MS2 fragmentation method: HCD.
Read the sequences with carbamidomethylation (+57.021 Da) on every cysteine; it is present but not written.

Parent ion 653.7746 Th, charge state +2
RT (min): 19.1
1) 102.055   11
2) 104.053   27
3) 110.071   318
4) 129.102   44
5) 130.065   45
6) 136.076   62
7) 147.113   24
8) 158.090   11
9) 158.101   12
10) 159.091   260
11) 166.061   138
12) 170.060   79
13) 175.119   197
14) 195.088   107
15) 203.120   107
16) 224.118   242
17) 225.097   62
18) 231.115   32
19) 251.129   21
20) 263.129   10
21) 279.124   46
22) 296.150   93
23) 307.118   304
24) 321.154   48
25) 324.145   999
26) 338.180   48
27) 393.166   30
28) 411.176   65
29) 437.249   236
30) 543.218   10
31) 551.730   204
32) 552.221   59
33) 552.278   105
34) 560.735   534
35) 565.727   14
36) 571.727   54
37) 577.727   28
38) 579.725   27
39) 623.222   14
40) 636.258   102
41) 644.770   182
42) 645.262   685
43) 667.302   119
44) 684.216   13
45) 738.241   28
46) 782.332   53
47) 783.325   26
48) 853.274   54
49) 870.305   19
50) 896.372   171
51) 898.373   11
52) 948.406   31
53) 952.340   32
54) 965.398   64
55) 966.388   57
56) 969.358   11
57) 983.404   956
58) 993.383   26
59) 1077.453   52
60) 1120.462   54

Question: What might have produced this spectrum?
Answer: WHSNDDDVYR (prob. 99%)

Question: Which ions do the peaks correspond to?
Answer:
175.119,y1
338.180,y2
437.249,y3
552.278,y4
667.302,y5
782.332,y6
896.372,y7
983.404,y8
1120.462,y9
560.735,y9^2
324.145,b2
411.176,b3
870.305,b7
969.358,b8
158.090,y1-NH3
321.154,y2-NH3
965.398,y8-H2O
551.730,y9-H2O^2
552.221,y9-NH3^2
393.166,b3-H2O
623.222,b5-NH3
738.241,b6-NH3
853.274,b7-NH3
952.340,b8-NH3
296.150,a2
644.770,precursor-H2O^2
645.262,precursor-NH3^2
225.097,internal HS
110.071,imm(H)
136.076,imm(Y)
159.091,imm(W)

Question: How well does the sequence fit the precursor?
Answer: From the calculated m/z, 653.7760, an error of -2.1 ppm follows.

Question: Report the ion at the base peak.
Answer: The peak at m/z 324.145 is the ion b2, which here means the first 2 residues (WH), charge 1+.

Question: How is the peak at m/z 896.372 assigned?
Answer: For m/z 896.372, the assignment is y7: the last 7 residues (NDDDVYR), charge 1+.